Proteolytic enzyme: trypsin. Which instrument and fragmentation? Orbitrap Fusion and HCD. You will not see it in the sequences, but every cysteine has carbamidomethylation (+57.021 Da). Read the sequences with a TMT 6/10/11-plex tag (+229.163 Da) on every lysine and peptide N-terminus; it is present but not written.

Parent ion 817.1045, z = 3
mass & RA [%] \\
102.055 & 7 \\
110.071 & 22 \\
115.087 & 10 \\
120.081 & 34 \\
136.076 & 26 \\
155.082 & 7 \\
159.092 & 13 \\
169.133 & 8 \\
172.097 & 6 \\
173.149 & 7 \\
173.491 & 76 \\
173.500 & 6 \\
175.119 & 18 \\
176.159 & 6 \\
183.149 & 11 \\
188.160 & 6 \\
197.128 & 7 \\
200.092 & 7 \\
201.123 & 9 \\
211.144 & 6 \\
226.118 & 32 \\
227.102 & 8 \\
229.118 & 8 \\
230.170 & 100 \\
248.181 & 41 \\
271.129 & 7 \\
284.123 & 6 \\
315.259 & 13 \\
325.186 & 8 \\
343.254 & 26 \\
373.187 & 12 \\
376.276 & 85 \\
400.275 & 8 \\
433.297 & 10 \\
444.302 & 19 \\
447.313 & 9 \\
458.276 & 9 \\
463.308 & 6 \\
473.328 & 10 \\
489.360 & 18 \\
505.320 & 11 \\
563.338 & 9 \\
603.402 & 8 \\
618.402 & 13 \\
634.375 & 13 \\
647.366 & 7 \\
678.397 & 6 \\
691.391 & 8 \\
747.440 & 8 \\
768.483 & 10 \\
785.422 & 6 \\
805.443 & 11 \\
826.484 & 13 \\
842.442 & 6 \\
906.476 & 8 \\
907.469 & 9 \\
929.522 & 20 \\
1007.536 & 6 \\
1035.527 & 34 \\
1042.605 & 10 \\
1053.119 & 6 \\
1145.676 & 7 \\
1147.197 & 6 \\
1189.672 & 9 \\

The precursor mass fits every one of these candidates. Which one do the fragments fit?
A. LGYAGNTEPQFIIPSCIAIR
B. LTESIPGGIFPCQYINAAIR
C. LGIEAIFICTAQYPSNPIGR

A, i.e. LGYAGNTEPQFIIPSCIAIR. For the b and y ions, the match counts are 11 for A, 3 for B and 3 for C.

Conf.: secure
Peak labels: E immonium (102.055) | F immonium (120.081) | Y immonium (136.076) | y1+ (175.119) | cleaved tag (230.170) | a1+ (315.259) | b1+ (343.254) | internal PQF (373.187) | b2+ (400.275) | b3+ (563.338) | b4+ (634.375) | b5+ (691.391) | b6+ (805.443) | y8+ (929.522) | a8+ (1007.536) | b8+ (1035.527) | y9+ (1042.605) | y10+ (1189.672)